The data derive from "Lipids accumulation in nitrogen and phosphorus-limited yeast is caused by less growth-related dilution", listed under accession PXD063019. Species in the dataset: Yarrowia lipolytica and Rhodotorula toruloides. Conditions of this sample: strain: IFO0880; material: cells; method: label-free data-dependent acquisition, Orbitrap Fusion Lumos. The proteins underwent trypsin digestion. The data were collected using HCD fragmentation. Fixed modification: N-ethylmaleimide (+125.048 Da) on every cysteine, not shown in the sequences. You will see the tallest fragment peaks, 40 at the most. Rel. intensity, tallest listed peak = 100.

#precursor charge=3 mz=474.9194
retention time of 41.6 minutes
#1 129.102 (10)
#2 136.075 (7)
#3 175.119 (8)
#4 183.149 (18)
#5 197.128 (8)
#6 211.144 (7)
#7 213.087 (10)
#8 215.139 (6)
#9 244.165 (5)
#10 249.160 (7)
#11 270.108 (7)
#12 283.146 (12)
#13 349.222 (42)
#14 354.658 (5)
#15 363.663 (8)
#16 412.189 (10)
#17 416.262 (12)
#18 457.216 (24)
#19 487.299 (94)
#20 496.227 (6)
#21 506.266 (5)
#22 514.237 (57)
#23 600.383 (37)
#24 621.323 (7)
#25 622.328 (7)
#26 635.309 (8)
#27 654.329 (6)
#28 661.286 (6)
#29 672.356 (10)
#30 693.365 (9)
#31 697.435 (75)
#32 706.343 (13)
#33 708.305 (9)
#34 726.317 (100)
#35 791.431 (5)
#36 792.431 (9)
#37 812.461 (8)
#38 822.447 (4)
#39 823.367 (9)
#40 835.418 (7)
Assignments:
175.119 → y1
416.262 → y3
487.299 → y4
600.383 → y5
697.435 → y6
349.222 → y6^2+
812.461 → y7
457.216 → b4
514.237 → b5
726.317 → b7
363.663 → b7^2+
823.367 → b8
412.189 → b8^2+
496.227 → b5-H2O
708.305 → b7-H2O
354.658 → b7-H2O^2+
183.149 → internal-PI-CO
211.144 → internal-PI
213.087 → internal-PD
270.108 → internal-DGP
Possible peptides:
1) RQGDGPDPIAQLR [confident]
Mods: none
Elemental formula: C59H99N21O20
Calculated mass: 1421.7375 Da
Explained intensity: 78%
Bonds covered: 8 of 12
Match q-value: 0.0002
Observed mass: 1421.736 Da